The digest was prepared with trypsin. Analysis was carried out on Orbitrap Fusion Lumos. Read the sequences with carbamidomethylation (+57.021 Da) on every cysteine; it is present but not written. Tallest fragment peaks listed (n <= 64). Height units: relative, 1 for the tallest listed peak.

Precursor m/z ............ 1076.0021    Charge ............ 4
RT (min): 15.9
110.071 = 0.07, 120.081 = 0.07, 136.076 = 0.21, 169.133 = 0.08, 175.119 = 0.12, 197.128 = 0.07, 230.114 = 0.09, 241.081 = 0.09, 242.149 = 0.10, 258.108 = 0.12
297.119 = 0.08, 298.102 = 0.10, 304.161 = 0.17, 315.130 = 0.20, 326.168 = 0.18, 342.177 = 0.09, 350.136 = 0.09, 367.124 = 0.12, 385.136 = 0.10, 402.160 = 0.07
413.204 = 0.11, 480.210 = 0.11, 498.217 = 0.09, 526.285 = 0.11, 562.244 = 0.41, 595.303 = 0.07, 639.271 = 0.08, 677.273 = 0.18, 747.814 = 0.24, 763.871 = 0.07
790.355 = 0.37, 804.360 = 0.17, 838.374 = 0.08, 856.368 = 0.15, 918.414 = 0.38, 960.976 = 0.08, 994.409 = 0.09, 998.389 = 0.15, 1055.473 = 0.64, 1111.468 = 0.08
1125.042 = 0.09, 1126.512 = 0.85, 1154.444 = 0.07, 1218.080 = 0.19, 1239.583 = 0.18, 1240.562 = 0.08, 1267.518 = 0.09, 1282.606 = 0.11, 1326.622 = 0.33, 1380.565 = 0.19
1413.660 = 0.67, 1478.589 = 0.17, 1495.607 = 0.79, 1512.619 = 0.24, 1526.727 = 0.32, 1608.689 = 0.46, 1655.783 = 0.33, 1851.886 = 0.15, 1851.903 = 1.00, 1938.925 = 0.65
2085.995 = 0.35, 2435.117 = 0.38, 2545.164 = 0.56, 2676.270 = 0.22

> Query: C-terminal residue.
Arginine, i.e. R.

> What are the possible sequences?
1. QEGSLCAQHCLNNLLQGEYFSPVELSSIAHQLDEEER (confidence 0.99)

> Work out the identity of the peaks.
* 110.071 = immonium H
* 120.081 = immonium F
* 136.076 = immonium Y
* 169.133 = internal PV-CO
* 175.119 = y1
* 197.128 = internal PV
* 230.114 = a2
* 241.081 = b2-NH3
* 242.149 = internal LQ
* 258.108 = b2
* 297.119 = b3-H2O
* 298.102 = b3-NH3
* 304.161 = y2
* 315.130 = b3
* 326.168 = internal PVE
* 342.177 = internal LNN
* 350.136 = internal GEY
* 385.136 = b4-NH3
* 402.160 = b4
* 413.204 = internal SPVE
* 498.217 = b5-NH3
* 526.285 = internal PVELS
* 562.244 = y4
* 677.273 = y5
* 747.814 = b13-H2O²⁺
* 763.871 = y13²⁺
* 790.355 = y6
* 804.360 = b14-H2O²⁺
* 856.368 = b8-H2O
* 918.414 = y7
* 960.976 = y17-H2O²⁺
* 994.409 = b9-NH3
* 1055.473 = y8
* 1125.042 = y19²⁺
* 1126.512 = y9
* 1154.444 = b10-NH3
* 1218.080 = y21²⁺
* 1239.583 = y10
* 1267.518 = b11-NH3
* 1326.622 = y11
* 1380.565 = b12-H2O
* 1413.660 = y12
* 1495.607 = b13-NH3
* 1512.619 = b13
* 1526.727 = y13
* 1608.689 = b14-NH3
* 1655.783 = y14
* 1851.903 = y16
* 1938.925 = y17
* 2085.995 = y18
* 2435.117 = y21
* 2545.164 = y22-H2O
* 2676.270 = y23

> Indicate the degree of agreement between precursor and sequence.
Calc. m/z 1076.0023, error -0.2 ppm.